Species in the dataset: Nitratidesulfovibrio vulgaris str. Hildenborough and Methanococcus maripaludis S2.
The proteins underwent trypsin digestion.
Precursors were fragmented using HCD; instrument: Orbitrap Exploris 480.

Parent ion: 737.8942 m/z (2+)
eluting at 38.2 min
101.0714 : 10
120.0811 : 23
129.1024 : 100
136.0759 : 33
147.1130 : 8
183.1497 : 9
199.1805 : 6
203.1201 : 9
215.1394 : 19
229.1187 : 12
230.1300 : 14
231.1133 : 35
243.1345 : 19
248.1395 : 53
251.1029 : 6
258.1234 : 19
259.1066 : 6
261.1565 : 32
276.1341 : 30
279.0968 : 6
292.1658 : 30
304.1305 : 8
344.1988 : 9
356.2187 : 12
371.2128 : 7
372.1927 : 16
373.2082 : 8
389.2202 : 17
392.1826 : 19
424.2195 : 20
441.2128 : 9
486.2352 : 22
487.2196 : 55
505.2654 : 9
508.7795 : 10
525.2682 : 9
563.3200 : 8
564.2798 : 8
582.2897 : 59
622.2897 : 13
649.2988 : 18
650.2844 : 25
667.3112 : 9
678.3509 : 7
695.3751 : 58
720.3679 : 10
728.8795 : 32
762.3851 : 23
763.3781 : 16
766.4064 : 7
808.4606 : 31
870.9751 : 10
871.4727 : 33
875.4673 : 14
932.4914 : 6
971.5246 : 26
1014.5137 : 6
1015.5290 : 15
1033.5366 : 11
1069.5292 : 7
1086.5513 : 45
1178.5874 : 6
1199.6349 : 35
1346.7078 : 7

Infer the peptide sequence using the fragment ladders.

The neutral mass calculated from the precursor m/z 737.8942 and charge 2+ is 1473.774 Da.

y fragments, read from the C-terminus, starting with one water and one proton (19.018):
y2 261.1565: +242.1387 = perhaps E + L/I, or K + N (order unknown)
y3 424.2195: +163.0630 = Y
y4 525.2682: +101.0487 = T
y5 582.2897: +57.0215 = G
y6 695.3751: +113.0854 = L/I
y7 808.4606: +113.0855 = L/I
y8 971.5246: +163.0640 = Y
y9 1086.5513: +115.0267 = D
y10 1199.6349: +113.0836 = L/I
y11 1346.7078: +147.0729 = F
From the end of the y ladder to the whole peptide (MH+): 128.07 = Q

Take a proton (1.007) as the start and read the b series from the N-terminus:
b2 276.1341: +275.1268 = perhaps F + Q, or K + M(+15.99) (order unknown)
b3 389.2202: +113.0861 = L/I
b5 667.3112: +278.0910 = perhaps D + Y, or F + M, or M + M(+15.99) (order unknown)

These singly charged ions give only part of the sequence: QFLDYLLGTY[gap 242.1387]. I and L are not distinguished.

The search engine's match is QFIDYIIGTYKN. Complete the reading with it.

- KN: calculated 242.138, observed 242.1387
The whole peptide comes to 1473.750 Da, against 1473.774 measured.

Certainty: 90%
Peaks accounted for: 261.1565 -> y2 +KN; 424.2195 -> y3 +Y; 525.2682 -> y4 +T; 582.2897 -> y5 +G; 695.3751 -> y6 +I; 808.4606 -> y7 +I; 971.5246 -> y8 +Y; 1086.5513 -> y9 +D; 1199.6349 -> y10 +I; 1346.7078 -> y11 +F; 276.1341 -> b2 +QF; 389.2202 -> b3 +I; 667.3112 -> b5 +DY; 564.2798 -> y5-H2O; 678.3509 -> y6-NH3; 1069.5292 -> y9-NH3; 258.1234 -> b2-H2O; 259.1066 -> b2-NH3; 371.2128 -> b3-H2O; 372.1927 -> b3-NH3; 486.2352 -> b4-H2O; 487.2196 -> b4-NH3; 649.2988 -> b5-H2O; 650.2844 -> b5-NH3; 762.3851 -> b6-H2O; 875.4673 -> b7-H2O; 932.4914 -> b8-H2O; 1033.5366 -> b9-H2O; 101.0714 -> a1; 248.1395 -> a2; 728.8795 -> prec-H2O^2; 229.1187 -> internal-ID; 251.1029 -> internal-DY-CO; 279.0968 -> internal-DY; 292.1658 -> internal-YK; 392.1826 -> internal-IDY; 505.2654 -> internal-IDYI; 120.0811 -> Imm-F; 136.0759 -> Imm-Y